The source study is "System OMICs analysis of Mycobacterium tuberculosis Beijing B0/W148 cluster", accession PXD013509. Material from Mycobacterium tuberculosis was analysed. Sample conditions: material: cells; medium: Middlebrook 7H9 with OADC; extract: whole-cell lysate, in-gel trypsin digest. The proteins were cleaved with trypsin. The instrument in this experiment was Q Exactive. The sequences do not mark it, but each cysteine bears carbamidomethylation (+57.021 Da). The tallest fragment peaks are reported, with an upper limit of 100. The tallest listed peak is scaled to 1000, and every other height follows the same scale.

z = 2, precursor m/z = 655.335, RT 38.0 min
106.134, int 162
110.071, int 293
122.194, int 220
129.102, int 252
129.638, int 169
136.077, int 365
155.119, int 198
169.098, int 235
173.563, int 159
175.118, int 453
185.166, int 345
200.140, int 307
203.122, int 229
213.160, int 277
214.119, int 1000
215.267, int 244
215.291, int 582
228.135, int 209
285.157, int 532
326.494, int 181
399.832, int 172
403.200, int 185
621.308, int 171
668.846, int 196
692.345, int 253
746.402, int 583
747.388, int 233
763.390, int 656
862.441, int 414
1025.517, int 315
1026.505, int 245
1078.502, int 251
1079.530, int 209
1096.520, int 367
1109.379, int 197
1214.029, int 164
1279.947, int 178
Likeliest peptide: VNAYVAAFNQGR
Confidence: 99%
Other contenders: none in contention
Modifications: none
Formula: C58H88N18O17
Matched intensity: 39%
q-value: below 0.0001
Order taken from the database: V1-N2, F8-G11
Assigned peaks:
136.077,immonium Y
175.118,y1
214.119,b2
285.157,b3
621.308,y5
692.345,y6
763.390,y7
862.441,y8
1025.517,y9
1079.530,y10-NH3